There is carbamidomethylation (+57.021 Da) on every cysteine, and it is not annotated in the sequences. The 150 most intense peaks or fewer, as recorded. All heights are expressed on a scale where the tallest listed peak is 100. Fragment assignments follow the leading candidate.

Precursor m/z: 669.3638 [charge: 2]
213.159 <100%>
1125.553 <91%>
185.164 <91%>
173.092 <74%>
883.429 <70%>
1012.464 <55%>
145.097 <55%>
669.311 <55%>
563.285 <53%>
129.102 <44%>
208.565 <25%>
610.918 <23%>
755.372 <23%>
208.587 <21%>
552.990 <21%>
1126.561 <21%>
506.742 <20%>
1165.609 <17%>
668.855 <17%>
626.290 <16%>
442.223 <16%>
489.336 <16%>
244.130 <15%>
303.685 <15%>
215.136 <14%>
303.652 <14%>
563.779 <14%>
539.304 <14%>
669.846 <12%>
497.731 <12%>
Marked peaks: 539.304 = y4, 755.372 = y6, 883.429 = y8, 442.223 = y8^2, 1012.464 = y9, 506.742 = y9^2, 1125.553 = y10, 563.285 = y10^2, 213.159 = b2, 497.731 = y9-H2O^2, 185.164 = a2, 1126.561 = y10+i
What it could be:
#1 IVLEGASEHNLR (prob. 90%)
Modifications: none; Formula: C57H96N18O19; Bond coverage: 5 of 11; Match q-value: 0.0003; Observed mass: 1336.713 Da; Stretches of unproven order: I1-V2, G5-A6, S7-E8, H9-R12

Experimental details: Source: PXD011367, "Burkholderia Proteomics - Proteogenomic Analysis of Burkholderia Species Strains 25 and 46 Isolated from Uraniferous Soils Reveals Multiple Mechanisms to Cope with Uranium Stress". Sample from Burkholderia sp. H5.7(2011). Digestion: trypsin. What were the spectra measured on? Q Exactive.